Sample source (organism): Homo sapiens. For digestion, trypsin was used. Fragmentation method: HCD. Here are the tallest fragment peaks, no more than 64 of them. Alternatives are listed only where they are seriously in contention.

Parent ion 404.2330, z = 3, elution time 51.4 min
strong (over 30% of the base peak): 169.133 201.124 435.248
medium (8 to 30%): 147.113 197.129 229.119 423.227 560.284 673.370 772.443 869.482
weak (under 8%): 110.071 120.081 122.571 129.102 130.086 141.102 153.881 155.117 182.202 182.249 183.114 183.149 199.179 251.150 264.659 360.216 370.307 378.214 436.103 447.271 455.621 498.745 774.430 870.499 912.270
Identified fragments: 147.113 (y1 +K), 423.227 (y3 +FE), 560.284 (y4 +H), 673.370 (y5 +L), 772.443 (y6 +V), 869.482 (y7 +P), 435.248 (y7++), 229.119 (b2 +N[+0.9840]L), 129.102 (y1-H2O), 130.086 (y1-NH3), 378.214 (y6-NH3++), 201.124 (a2), 169.133 (int. PV-CO), 197.129 (int. PV), 251.150 (int. LH), 447.271 (int. PVLH), 110.071 (H immonium), 120.081 (F immonium)
Likeliest peptide: N[+0.9840]LLPVLHFEK, 0.99
Mods: deamidation on N1
Chemical formula: C58H91N13O15
Precursor error: +1.2 ppm
Explained intensity: 83%
Backbone bonds with an ion: 7 of 9
Species: Homo sapiens
Stretches of unproven order: N1-L2, F8-E9